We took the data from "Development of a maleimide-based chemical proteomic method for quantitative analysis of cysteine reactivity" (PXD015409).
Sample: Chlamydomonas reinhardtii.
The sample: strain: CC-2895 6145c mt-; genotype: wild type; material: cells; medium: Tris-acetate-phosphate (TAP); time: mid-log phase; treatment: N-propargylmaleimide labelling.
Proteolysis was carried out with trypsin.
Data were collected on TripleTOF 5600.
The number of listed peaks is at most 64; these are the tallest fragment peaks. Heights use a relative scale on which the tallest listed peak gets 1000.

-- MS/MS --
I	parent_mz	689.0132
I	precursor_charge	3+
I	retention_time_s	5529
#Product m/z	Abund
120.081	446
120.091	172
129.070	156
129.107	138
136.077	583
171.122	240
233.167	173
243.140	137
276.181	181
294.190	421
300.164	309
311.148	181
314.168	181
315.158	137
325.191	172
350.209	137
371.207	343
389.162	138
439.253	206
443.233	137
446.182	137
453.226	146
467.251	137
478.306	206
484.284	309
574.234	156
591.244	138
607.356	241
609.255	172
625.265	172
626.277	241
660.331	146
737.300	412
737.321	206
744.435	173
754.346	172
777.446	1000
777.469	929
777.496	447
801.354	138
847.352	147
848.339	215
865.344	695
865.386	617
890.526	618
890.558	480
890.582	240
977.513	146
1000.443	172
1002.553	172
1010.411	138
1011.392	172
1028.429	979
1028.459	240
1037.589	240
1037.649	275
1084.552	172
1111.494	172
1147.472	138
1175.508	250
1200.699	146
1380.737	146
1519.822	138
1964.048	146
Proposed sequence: YPGSM(ox)GQQYFLGLEAIFK, moderate, 75% or YP(ox)GSMGQQYFLGLEAIFK, very weak, 15%
Neutral mass: 2064.018 Da
Peaks accounted for, assuming the first: 120.081 is F immonium, 136.077 is Y immonium, 478.306 is y4, 574.234 is int(PGSM(ox)GQ), 607.356 is y5, 737.300 is b7, 777.446 is y7, 801.354 is b8-64, 847.352 is b8-18, 848.339 is b8-17, 865.344 is b8, 890.526 is y8, 1010.411 is b9-18, 1011.392 is b9-17, 1028.429 is b9, 1037.589 is y9, 1111.494 is b10-64